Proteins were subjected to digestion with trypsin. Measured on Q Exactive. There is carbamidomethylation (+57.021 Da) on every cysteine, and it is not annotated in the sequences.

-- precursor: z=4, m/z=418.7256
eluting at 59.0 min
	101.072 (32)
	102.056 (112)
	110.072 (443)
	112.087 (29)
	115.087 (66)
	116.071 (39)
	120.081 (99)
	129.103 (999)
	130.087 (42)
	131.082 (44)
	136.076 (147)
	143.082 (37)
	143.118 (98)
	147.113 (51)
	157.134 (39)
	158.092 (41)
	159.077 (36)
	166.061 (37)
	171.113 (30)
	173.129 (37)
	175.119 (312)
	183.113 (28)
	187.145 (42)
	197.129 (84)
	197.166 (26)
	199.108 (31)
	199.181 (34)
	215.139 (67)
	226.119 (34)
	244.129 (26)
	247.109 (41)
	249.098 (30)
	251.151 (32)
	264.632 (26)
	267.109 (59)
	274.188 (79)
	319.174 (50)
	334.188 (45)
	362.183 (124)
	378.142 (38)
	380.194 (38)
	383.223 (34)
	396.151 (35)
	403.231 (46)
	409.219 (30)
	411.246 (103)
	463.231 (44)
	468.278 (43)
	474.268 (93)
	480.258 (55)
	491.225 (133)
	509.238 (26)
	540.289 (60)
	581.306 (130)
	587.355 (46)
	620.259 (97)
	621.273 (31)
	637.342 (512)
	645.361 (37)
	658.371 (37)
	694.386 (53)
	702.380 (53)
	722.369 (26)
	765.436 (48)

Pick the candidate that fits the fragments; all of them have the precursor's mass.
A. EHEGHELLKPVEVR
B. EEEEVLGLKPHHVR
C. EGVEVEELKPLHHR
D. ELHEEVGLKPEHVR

Which one? D, ELHEEVGLKPEHVR.

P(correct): 98%
Assignments:
102.056: a1
110.072: H immonium
112.087: R-NH3 immonium
143.118: int GL-CO
158.092: y1-NH3
171.113: int GL
175.119: y1
215.139: a2
249.098: int HE-H2O
251.151: int LH
267.109: int HE
274.188: y2
319.174: y5^2+
362.183: b3-H2O
378.142: int HEE-H2O
380.194: b3
383.223: y6^2+
396.151: int HEE
411.246: y3
463.231: int PEHV
468.278: y8^2+
491.225: b4-H2O
509.238: b4
540.289: y4
637.342: y5
765.436: y6